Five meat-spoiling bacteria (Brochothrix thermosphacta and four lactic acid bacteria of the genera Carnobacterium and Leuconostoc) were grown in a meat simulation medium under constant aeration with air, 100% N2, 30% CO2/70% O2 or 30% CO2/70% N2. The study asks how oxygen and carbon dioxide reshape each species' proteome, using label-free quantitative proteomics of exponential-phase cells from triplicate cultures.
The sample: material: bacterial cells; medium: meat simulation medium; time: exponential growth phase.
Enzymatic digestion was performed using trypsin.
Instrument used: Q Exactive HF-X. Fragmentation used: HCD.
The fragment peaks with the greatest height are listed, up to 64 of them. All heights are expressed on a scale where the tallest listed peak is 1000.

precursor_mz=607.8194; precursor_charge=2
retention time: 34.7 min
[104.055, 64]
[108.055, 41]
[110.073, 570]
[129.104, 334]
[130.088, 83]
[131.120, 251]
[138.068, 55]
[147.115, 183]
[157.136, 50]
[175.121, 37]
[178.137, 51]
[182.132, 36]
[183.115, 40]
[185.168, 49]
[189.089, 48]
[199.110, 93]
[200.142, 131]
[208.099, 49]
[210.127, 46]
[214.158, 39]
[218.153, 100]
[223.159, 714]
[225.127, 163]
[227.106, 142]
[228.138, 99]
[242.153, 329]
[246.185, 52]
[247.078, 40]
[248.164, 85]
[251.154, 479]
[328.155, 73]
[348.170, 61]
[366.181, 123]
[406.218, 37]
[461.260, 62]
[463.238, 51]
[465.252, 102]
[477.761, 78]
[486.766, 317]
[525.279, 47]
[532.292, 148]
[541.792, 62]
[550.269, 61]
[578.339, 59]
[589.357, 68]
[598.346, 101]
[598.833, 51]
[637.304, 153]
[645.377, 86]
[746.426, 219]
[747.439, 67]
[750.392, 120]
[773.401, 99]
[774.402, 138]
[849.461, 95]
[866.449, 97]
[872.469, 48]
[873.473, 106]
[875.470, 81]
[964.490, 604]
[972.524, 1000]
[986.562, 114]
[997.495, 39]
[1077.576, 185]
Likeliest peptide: HIDVISSGGMAK, 99%
Bond coverage: 11 of 11; Residues the ladder does not order: none
Explained peaks: 147.115 (y1), 218.153 (y2), 406.218 (y4), 463.238 (y5), 550.269 (y6), 637.304 (y7), 750.392 (y8), 849.461 (y9), 964.490 (y10), 1077.576 (y11), 251.154 (b2), 366.181 (b3), 465.252 (b4), 578.339 (b5), 866.449 (b9), 997.495 (b10), 129.104 (y1-H2O), 130.088 (y1-NH3), 200.142 (y2-H2O), 348.170 (b3-H2O), 223.159 (a2), 104.055 (immonium M), 110.073 (immonium H)
Another precursor seems to contribute: IQPETIAQASR, 2+, precursor 607.34. Ions: 175.121 (y1), 242.153 (b2), 532.292 (y5), 645.377 (y6), 746.426 (y7), 875.470 (y8), 972.524 (y9)